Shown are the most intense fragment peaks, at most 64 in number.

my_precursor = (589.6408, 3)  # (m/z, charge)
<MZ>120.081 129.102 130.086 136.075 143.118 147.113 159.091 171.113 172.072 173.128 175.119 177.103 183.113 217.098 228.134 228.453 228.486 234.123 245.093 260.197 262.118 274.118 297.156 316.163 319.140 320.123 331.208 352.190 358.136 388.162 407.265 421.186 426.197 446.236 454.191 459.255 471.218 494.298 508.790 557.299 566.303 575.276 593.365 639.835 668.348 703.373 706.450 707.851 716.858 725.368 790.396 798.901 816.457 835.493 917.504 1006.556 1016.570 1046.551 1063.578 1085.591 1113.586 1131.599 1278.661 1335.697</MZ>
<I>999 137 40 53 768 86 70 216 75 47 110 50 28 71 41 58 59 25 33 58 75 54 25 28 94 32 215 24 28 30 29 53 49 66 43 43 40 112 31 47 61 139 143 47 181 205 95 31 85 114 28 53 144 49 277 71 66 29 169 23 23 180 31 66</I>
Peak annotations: 175.119 is y1 +R, 331.208 is y3 +GV, 446.236 is y4 +D, 575.276 is y5 +E, 703.373 is y6 +K, 352.190 is y6^2, 816.457 is y7 +L, 917.504 is y8 +T, 459.255 is y8^2, 1016.570 is y9 +V, 508.790 is y9^2, 1131.599 is y10 +S[Formyl], 566.303 is y10^2, 1278.661 is y11 +F, 639.835 is y11^2, 1335.697 is y12 +G, 668.348 is y12^2, 725.368 is y13^2 +N, 798.901 is y14^2 +F, 171.113 is b2 +GI, 1113.586 is y10-H2O, 557.299 is y10-H2O^2, 716.858 is y13-NH3^2, 790.396 is y14-NH3^2, 143.118 is a2, 172.072 is int. NG, 234.123 is int. FN-CO, 262.118 is int. FN, 319.140 is int. FNG, 320.123 is int. GFS[Formyl], 120.081 is imm(F)
Proposed sequence: GIFNGFS[Formyl]VTLKEDGVR (0.90)
Mods: formylation on S7
Molecular formula: C79H123N21O25
Bonds covered: 13 of 15
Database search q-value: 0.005
Species: Homo sapiens
Observed mass: 1765.901 Da
Residues the ladder does not order: G1-I2, G14-V15

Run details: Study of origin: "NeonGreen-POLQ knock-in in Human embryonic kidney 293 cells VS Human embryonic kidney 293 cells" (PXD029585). The sample originates from Homo sapiens. The sample: strain: HEK-293T; material: nuclear extract; extract: mNeonGreen-Trap immunoprecipitation. The digest was prepared with trypsin. Instrument: Orbitrap Exploris 480; fragmentation: HCD.